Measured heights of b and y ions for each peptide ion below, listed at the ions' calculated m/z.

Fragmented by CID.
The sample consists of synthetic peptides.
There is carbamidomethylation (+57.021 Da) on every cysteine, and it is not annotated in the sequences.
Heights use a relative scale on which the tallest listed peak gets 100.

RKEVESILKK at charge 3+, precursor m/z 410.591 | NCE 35
542.330|100 = b(9)++
588.408|70 = y(5)
388.292|55 = y(3)
955.557|45 = b(8)
147.113|35 = y(1)
294.708|30 = y(5)++
321.682|30 = b(5)++
642.357|30 = b(5)
257.161|25 = b(4)++
421.740|25 = b(7)++
478.282|25 = b(8)++
501.376|25 = y(4)
842.473|25 = b(7)
513.314|20 = b(4)
285.203|15 = b(2)
717.451|15 = y(6)
275.208|10 = y(2)
365.198|10 = b(6)++
414.246|10 = b(3)
359.229|5 = y(6)++

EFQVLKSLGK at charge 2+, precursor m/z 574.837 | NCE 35
645.429|100 = y(6)
744.498|92 = y(7)
510.316|75 = y(9)++
532.345|66 = y(5)
404.250|60 = y(4)
436.782|40 = y(8)++
405.177|39 = b(3)
872.556|39 = y(8)
745.424|30 = b(6)
617.329|26 = b(5)
504.245|22 = b(4)
204.134|17 = y(2)
1002.562|13 = b(9)
945.540|10 = b(8)
317.218|8 = y(3)
473.274|7 = b(8)++
277.118|6 = b(2)
832.456|4 = b(7)
373.216|2 = b(6)++

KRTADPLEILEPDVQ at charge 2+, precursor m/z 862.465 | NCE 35
1266.705|100 = b(11)
789.430|82 = b(14)++
572.315|75 = b(5)
1267.642|67 = y(11)
458.225|49 = y(4)
739.896|38 = b(13)++
1152.615|37 = y(10)
1137.663|35 = b(10)
1024.579|22 = b(9)
911.495|21 = b(8)
813.435|9 = y(7)
587.267|7 = y(5)
782.452|6 = b(7)
700.351|5 = y(6)
798.417|5 = y(14)++
1478.785|5 = b(13)
569.335|4 = b(10)++
682.383|4 = b(12)++
457.288|3 = b(4)
285.203|2 = b(2)
512.793|2 = b(9)++
669.368|2 = b(6)
942.478|2 = y(8)
1439.726|2 = y(13)
1577.853|2 = b(14)
456.251|1 = b(8)++

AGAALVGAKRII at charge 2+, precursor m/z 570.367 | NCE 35
657.441|100 = y(6)
756.509|60 = y(7)
504.819|28 = b(11)++
384.224|26 = b(5)
448.277|22 = b(10)++
470.819|19 = y(9)++
483.293|18 = b(6)
435.300|15 = y(8)++
869.593|15 = y(8)
271.140|13 = b(4)
401.287|13 = y(3)
529.382|12 = y(4)
534.848|12 = y(11)++
600.419|12 = y(5)
540.314|10 = b(7)
506.337|8 = y(10)++
378.758|7 = y(7)++
370.227|6 = b(9)++
200.103|5 = b(3)
611.351|4 = b(8)
739.446|4 = b(9)
329.224|3 = y(6)++
895.547|3 = b(10)
940.630|2 = y(9)

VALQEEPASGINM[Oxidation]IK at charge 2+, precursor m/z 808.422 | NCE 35
946.503|100 = y(9)
723.369|33 = y(13)++
670.341|30 = b(6)
1075.545|27 = y(10)
1204.588|22 = y(11)
778.413|15 = y(7)
521.275|14 = y(4)
691.381|14 = y(6)
1095.568|13 = b(11)
666.827|11 = y(12)++
541.298|9 = b(5)
838.430|8 = b(8)
925.463|6 = b(9)
1469.730|6 = b(14)
538.276|5 = y(10)++
767.393|5 = b(7)
412.255|4 = b(4)
634.359|4 = y(5)
758.887|4 = y(14)++
1332.646|4 = y(12)
473.755|3 = y(9)++
982.484|3 = b(10)
1209.611|3 = b(12)
407.232|2 = y(3)
425.229|2 = y(8)++
849.450|2 = y(8)
1356.646|2 = b(13)
260.197|1 = y(2)
284.197|1 = b(3)

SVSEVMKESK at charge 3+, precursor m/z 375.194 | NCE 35
469.237|100 = y(8)++
187.108|8 = b(2)
363.187|3 = y(3)
234.145|2 = y(2)
518.771|2 = y(9)++
445.718|1 = b(8)++

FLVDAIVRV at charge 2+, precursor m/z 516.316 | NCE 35
457.777|100 = b(8)++
771.472|79 = y(7)
672.404|46 = y(6)
261.160|43 = b(2)
373.256|19 = y(3)
486.340|17 = y(4)
360.228|13 = b(3)
557.377|13 = y(5)
274.187|12 = y(2)
659.376|10 = b(6)
546.292|8 = b(5)
475.255|7 = b(4)
758.445|7 = b(7)
914.546|5 = b(8)
386.240|4 = y(7)++
884.556|1 = y(8)

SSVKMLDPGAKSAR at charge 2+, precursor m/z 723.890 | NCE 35
686.394|100 = y(7)
761.386|50 = b(7)
1045.546|14 = y(10)
914.505|11 = y(9)
587.324|10 = y(11)++
801.421|9 = y(8)
646.359|7 = b(6)
533.275|6 = b(5)
636.858|4 = y(12)++
915.460|4 = b(9)
680.374|3 = y(13)++
402.235|2 = b(4)
589.342|2 = y(6)
1173.641|2 = y(11)
461.283|1 = y(4)
523.277|1 = y(10)++
1272.662|1 = b(13)

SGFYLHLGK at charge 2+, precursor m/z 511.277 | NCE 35
730.425|100 = y(6)
439.250|96 = y(7)++
567.361|64 = y(5)
454.277|45 = y(4)
467.761|32 = y(8)++
818.420|30 = b(7)
292.129|27 = b(3)
568.277|26 = b(5)
317.218|23 = y(3)
455.193|21 = b(4)
705.336|21 = b(6)
204.134|14 = y(2)
877.493|14 = y(7)
875.441|9 = b(8)
365.716|6 = y(6)++
934.515|2 = y(8)

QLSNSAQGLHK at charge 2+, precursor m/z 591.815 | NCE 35
941.480|100 = y(9)
471.244|50 = y(9)++
284.172|25 = y(2)
454.277|25 = y(4)
518.762|25 = b(10)++
653.373|25 = y(6)
740.405|25 = y(7)

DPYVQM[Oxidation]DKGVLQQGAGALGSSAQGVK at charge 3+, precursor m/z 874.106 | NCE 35
733.384|100 = y(8)
944.467|92 = b(18)++
846.468|78 = y(9)
1237.603|61 = b(25)++
823.896|53 = b(15)++
974.527|43 = y(11)
852.406|39 = b(16)++
887.925|36 = b(17)++
1102.585|28 = y(13)
676.362|27 = y(7)
759.867|26 = b(13)++
1159.558|25 = b(23)++
788.377|24 = b(14)++
1073.550|22 = y(22)++
814.442|20 = y(18)++
865.340|18 = b(7)
1045.564|18 = y(12)
589.330|16 = y(6)
917.505|16 = y(10)
972.978|16 = b(19)++
736.397|15 = y(16)++
936.003|15 = y(20)++
1016.494|14 = b(20)++
679.855|13 = y(15)++
1149.525|13 = b(10)
1095.528|12 = b(22)++
615.826|11 = y(14)++
1253.142|11 = y(25)++
1262.609|11 = b(11)
695.837|10 = b(12)++
1009.520|10 = y(21)++
750.313|9 = b(6)
993.435|9 = b(8)
1230.644|9 = y(14)
1060.010|8 = b(21)++
1390.667|8 = b(12)
376.150|7 = b(3)
475.219|7 = b(4)
502.298|7 = y(5)
1123.084|7 = y(23)++
303.203|6 = y(3)
631.808|6 = b(11)++
785.931|6 = y(17)++
431.261|5 = y(4)
1188.068|5 = b(24)++
603.277|4 = b(5)
878.489|4 = y(19)++
1050.456|4 = b(9)
1204.616|4 = y(24)++
497.221|3 = b(8)++
575.266|3 = b(10)++
1518.726|3 = b(13)
338.685|2 = y(7)++
367.196|2 = y(8)++
459.256|2 = y(10)++
487.767|2 = y(11)++
523.285|2 = y(12)++
525.732|2 = b(9)++
551.796|2 = y(13)++
1358.702|2 = y(15)
423.738|1 = y(9)++

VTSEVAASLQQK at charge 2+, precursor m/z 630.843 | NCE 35
745.420|100 = y(7)
603.346|74 = y(5)
516.314|72 = y(4)
674.383|62 = y(6)
658.341|35 = b(7)
587.304|33 = b(6)
403.230|29 = y(3)
858.457|24 = b(9)
1060.563|23 = y(10)
844.489|22 = y(8)
986.515|17 = b(10)
417.198|15 = b(4)
530.785|13 = y(10)++
1114.574|13 = b(11)
275.171|11 = y(2)
581.309|6 = y(11)++
973.531|5 = y(9)
201.123|4 = b(2)

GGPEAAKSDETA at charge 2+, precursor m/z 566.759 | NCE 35
522.204|100 = y(5)
509.738|55 = y(10)++
942.416|35 = b(10)
721.336|32 = y(7)
483.220|26 = b(6)
650.299|18 = y(6)
792.373|16 = y(8)
412.183|15 = b(5)
611.315|10 = b(7)
191.103|7 = y(2)
471.712|7 = b(10)++
813.374|7 = b(9)
341.146|6 = b(4)
698.347|5 = b(8)
361.172|2 = y(7)++
435.172|2 = y(4)
1043.464|2 = b(11)
320.145|1 = y(3)
407.190|1 = b(9)++
538.249|1 = y(11)++
921.416|1 = y(9)